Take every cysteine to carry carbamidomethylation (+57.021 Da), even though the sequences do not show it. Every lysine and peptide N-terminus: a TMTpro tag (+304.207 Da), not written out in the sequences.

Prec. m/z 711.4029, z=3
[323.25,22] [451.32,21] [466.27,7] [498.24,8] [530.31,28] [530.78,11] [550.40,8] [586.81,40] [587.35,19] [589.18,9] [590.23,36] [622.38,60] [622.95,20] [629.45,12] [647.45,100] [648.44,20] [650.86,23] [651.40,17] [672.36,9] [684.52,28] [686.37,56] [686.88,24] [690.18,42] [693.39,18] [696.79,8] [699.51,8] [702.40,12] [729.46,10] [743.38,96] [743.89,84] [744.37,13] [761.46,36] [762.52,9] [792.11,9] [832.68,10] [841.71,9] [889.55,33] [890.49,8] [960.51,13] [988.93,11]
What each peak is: 451.32 y_1+ +K; 550.40 y_2+ +V; 647.45 y_3+ +P; 761.46 y_4+ +N; 889.55 y_6+ +GA; 960.51 y_7+ +A; 466.27 b_5++; 530.31 b_6++ +Q; 586.81 b_7++ +L; 622.38 b_8++ +A; 650.86 b_9++ +G; 686.37 b_10++ +A; 743.38 b_11++ +N; 792.11 b_12++ +P; 841.71 b_13++ +V; 629.45 y_3-H2O+; 832.68 b_13-H2O++ or y_5+; 648.44 y_3+ isotope; 762.52 y_4+ isotope; 890.49 y_6+ isotope
ID: VM[Oxidation]GWHQLAGANPVK, 99%
Formula: C84[13C]14H156N22[15N]4O24S; Calculated monoisotopic mass: 2131.1858 Da; Precursor error: +0.5 ppm; Intensity explained: 59%; Cleavages seen: 9 of 13; From protein: beta-N-acetylhexosaminidase (KY5_2925c, A0A291Q8Z3); Protein positions: 370-383; Taxon: Streptomyces formicae; Measured neutral mass: 2131.187 Da

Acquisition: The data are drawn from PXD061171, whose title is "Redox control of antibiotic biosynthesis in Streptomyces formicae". Sample species: Streptomyces formicae. Biomass from SFM agar (5 days, cellophane) lysed in SDS, chloroform/methanol precipitation, trypsin digestion in SDC, TMT16plex labelling, pooled, high-pH reversed-phase fractionation, LC-MS/MS on Orbitrap Eclipse. Sample conditions: material: whole-cell biomass; medium: SFM agar; time: 5 days growth. The digest was prepared with trypsin. Fragmentation: CID; instrument: Orbitrap Eclipse. Fragment tolerance: 0.5 m/z.